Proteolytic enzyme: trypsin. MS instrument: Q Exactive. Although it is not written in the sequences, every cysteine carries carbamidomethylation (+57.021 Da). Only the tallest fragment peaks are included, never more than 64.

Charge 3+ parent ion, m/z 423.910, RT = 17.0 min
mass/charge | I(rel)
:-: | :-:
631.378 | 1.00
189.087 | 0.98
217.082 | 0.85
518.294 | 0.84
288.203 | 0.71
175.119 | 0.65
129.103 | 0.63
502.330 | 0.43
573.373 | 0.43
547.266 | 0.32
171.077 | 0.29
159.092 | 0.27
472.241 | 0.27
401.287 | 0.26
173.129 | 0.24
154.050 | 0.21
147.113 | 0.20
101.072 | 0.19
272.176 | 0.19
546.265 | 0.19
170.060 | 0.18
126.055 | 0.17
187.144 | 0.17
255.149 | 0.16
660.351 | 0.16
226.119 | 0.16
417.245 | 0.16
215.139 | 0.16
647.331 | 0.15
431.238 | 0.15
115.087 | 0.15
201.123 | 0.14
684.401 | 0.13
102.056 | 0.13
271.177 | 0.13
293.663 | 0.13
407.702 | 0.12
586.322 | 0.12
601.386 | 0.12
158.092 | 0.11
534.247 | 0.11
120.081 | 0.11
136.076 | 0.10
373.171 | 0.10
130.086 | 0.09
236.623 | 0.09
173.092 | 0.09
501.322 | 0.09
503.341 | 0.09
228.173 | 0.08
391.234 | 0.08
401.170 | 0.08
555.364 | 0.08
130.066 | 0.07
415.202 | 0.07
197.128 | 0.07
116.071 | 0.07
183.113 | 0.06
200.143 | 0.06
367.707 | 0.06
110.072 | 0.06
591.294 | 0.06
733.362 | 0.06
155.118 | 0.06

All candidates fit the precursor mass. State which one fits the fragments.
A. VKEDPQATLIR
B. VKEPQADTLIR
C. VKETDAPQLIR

Select A (VKEDPQATLIR).

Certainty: confident, 99%
Peak identities:
* 101.072 = imm(Q)
* 102.056 = imm(E)
* 158.092 = y1-NH3
* 175.119 = y1
* 228.173 = b2
* 236.623 = b4++
* 271.177 = y2-NH3
* 288.203 = y2
* 373.171 = int. KED
* 391.234 = y7-NH3++
* 401.287 = y3
* 472.241 = b4
* 502.330 = y4
* 555.364 = y5-H2O
* 573.373 = y5
* 684.401 = y6-NH3